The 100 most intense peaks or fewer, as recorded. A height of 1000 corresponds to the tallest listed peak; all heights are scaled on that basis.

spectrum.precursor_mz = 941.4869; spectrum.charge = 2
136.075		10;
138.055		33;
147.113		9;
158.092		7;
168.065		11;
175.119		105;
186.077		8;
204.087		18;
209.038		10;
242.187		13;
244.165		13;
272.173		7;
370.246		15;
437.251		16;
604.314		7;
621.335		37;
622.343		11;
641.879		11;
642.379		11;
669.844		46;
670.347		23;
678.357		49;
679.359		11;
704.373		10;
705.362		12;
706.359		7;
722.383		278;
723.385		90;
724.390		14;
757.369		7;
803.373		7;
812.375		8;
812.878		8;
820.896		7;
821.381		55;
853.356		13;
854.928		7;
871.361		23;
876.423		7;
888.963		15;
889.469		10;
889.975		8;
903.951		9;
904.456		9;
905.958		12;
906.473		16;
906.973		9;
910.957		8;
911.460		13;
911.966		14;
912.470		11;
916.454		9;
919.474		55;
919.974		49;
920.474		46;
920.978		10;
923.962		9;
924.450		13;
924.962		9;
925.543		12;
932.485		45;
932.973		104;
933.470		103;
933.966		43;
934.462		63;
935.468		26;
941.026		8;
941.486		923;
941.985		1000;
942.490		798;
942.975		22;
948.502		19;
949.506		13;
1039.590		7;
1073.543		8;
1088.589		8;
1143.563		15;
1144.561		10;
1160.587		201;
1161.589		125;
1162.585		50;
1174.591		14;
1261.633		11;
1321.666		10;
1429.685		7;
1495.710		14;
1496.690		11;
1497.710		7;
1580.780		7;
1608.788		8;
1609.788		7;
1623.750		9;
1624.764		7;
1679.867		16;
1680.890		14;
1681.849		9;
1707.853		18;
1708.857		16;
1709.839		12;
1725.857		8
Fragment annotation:
175.119,y(1) +R
437.251,y(3) +YV
621.335,y(5) +PS
722.383,y(6) +T
934.462,y(8) +PD
669.844,y(11)^2+ +FTR
820.896,y(13)^2+ +QC[+71.0371]
242.187,b(2) +LK
370.246,b(3) +Q
948.502,b(7)
1160.587,b(9) +PD
1261.633,b(10) +T
1608.788,b(13) +PSY
1707.853,b(14) +V
158.092,y(1)-NH3
604.314,y(5)-NH3
704.373,y(6)-H2O
705.362,y(6)-NH3
916.454,y(8)-H2O
1073.543,y(9)-NH3
1174.591,y(10)-NH3
1321.666,y(11)-NH3
1495.710,y(12)-NH3
1623.750,y(13)-NH3
812.375,y(13)-NH3^2+
876.423,y(14)-NH3^2+
1143.563,b(9)-NH3
1580.780,a(13)
1679.867,a(14)
932.485,p-H2O^2+
932.973,p-NH3^2+
941.486,p^2+
136.075,immonium Y
622.343,y(5) iso1
670.347,y(11)^2+ iso1
706.359,y(6)-NH3 iso1
723.385,y(6) iso1
724.390,y(6) iso2
812.878,y(13)-NH3^2+ iso1
933.470,p-NH3^2+ iso1
933.966,p-NH3^2+ iso2
935.468,y(8) iso1
941.985,p^2+ iso1
942.490,p^2+ iso2
949.506,b(7) iso1
1144.561,b(9)-NH3 iso1
1161.589,b(9) iso1
1162.585,b(9) iso2
1609.788,b(13) iso1
1624.764,y(13)-NH3 iso1
1708.857,b(14) iso1
Interpretation: LKQC[+71.0371]FTRPDTPSYVR [fairly confident, 90%]
Modified residues: propionamide on C4
Molecular formula: C83H132N24O24S
Monoisotopic mass: 1880.9567 Da
Explained intensity: 85%
Measured neutral mass: 1880.959 Da

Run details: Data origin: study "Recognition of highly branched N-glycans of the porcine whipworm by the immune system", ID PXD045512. The analysed material came from Trichuris suis. The digest was prepared with trypsin. Instrument = Q Exactive.